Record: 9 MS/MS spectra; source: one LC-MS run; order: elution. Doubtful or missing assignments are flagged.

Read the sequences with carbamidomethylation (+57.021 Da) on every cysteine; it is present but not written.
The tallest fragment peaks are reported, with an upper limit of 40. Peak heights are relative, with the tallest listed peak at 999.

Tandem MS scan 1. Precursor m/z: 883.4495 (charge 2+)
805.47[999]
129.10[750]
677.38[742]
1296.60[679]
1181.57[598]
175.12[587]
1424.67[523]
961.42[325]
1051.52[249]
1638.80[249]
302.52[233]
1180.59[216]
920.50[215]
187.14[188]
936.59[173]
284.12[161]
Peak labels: y1 +R (175.12), y6 (677.38), y7 +K (805.47), y8 +D (920.50), y10 +EM (1180.59), b8 (961.42)
Best match: KTLQDEMDKGAQVFR (fairly confident, 90%)

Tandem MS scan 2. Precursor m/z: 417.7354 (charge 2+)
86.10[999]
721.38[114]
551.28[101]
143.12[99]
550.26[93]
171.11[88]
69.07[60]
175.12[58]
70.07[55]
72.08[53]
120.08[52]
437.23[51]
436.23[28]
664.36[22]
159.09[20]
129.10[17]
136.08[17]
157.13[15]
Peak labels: y1 +R (175.12), y5 (551.28), y6 +I (664.36), y7 +G (721.38), b2 +LG (171.11), a2 (143.12), imm L/I (86.10)
Best match: LGITSSTR (tentative, 60%)

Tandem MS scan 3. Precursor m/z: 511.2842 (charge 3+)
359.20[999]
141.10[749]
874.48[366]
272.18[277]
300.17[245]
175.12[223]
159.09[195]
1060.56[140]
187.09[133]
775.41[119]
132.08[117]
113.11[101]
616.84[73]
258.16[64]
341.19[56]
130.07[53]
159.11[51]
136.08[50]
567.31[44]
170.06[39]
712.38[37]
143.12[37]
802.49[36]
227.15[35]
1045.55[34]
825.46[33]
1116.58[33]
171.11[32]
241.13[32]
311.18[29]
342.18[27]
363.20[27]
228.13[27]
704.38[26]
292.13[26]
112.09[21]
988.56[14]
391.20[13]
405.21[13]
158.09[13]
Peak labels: y1 +R (175.12), y3 +PS (359.20), y10++ (567.31), y11++ +V (616.84), b2 +IW (300.17), y1-NH3 (158.09), y3-H2O (341.19), y3-NH3 (342.18), y6-NH3 (712.38), y7-NH3 (825.46), y9-NH3 (1045.55), y10-NH3 (1116.58), a2 (272.18), internal VA-CO (143.12), internal VA (171.11), internal VAG (228.13), internal AGY (292.13), internal VAGY (391.20), internal AGYI (405.21), imm R-NH3 (112.09), imm Y (136.08), imm W (159.09)
Best match: IWVAGYIVRDPSR (fairly confident, 90%)

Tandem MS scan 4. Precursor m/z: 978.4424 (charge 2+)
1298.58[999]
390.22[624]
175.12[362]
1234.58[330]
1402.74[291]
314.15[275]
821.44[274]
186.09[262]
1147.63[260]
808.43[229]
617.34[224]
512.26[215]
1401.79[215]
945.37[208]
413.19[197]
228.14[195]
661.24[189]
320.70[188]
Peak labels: y3 +GWK (390.22), y5 +NL (617.34), y7 +GF (821.44), y11 (1298.58), b4 (314.15), y11-CH4SO (1234.58), internal GQ (186.09), internal NL (228.14)
Best match: AGQGMNVSM(ox)QDGFNLGWK (fairly confident, 90%)

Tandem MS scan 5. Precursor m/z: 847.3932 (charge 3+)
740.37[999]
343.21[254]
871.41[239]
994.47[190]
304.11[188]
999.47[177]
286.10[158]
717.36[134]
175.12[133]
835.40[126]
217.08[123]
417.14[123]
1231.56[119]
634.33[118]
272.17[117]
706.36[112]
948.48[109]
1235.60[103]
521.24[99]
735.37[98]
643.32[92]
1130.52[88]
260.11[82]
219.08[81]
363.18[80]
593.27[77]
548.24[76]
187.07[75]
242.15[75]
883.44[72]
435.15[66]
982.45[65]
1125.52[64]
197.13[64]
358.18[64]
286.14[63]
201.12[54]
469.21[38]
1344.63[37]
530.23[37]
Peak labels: y1 +R (175.12), y2 +P (272.17), y3 +A (343.21), y6 +GQD (643.32), y7 +P (740.37), y8 +M (871.41), y9 +Q (999.47), y10 +M (1130.52), y11 +T (1231.56), y12 +L (1344.63), b2 +SE (217.08), b3 +S (304.11), b4 +M (435.15), b5 +L (548.24), y9-NH3 (982.45), b3-H2O (286.10), b4-H2O (417.14), b5-H2O (530.23), internal SM (219.08), internal LQ (242.15), internal MQ (260.11), internal PPY (358.18), internal PGQDA (469.21), internal PPYY (521.24), internal PPYYL (634.33), internal PPYYLT (735.37)
Best match: SESMLQPPYYLTMQMPGQDAPR (confident, 99%)
Likely also present: EGVVTVEESQTFGTELELTEGMR/3 at m/z 847.73, with b2 (187.07), b3 (286.14), y3 (363.18), y5 (593.27), y6 (706.36), y7 (835.40), y8 (948.48), y11 (1235.60)

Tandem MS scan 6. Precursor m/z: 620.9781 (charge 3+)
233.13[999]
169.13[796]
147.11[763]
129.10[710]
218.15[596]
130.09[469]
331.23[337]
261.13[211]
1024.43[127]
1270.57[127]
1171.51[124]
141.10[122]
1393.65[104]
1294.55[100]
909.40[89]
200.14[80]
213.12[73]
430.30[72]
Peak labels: y1 +K (147.11), y2 +A (218.15), y3 +L (331.23), y4 +V (430.30), b2 +M(ox)L (261.13), y1-H2O (129.10), y1-NH3 (130.09), y2-H2O (200.14), a2 (233.13)
Best match: M(ox)LDFIRFDDDFVLAK (fairly confident, 90%)

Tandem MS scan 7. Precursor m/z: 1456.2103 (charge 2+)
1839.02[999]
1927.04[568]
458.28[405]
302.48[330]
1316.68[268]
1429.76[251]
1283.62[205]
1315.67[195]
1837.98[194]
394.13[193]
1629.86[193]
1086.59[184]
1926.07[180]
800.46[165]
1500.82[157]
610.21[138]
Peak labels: y4 (458.28), y7 +ITQ (800.46), y12 (1315.67), y17 (1837.98), internal YDD (394.13), y12 13C (1316.68)
Best match: MSYDDIDFSPIQALTEGEVITQSPVR (tentative, 60%)

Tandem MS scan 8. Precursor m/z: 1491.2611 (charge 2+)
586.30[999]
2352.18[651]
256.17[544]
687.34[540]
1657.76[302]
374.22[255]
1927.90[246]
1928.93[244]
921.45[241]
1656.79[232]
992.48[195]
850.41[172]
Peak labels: y3 +QAR (374.22), y5 +PD (586.30), y6 +T (687.34), y7 +Y (850.41), y8 +A (921.45), y9 +A (992.48), y14 (1656.79), b3 +GVV (256.17)
Best match: GVVFPMPVNLGTINQFFQAAYTPDQAR (fairly confident, 90%)

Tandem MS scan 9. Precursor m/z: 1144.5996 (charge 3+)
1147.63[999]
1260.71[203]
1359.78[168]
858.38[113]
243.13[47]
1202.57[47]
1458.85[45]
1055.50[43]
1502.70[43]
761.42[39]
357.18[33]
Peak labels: y7 (761.42), y11 (1147.63), y12 +L (1260.71), y13 +V (1359.78), y14 +V (1458.85), b3 +DLQ (357.18), b7 (858.38), b13 (1502.70), internal LE (243.13)
Best match: DLQEDKEPVFDSVQTLEVVLPAFAGMIATLR (fairly confident, 90%)

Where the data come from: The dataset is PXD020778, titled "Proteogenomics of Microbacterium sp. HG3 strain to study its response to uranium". Biological source: Microbacterium sp. Recorded for this sample: strain: HG3. Digestion protease: trypsin. Mass spectrometer: Q Exactive HF.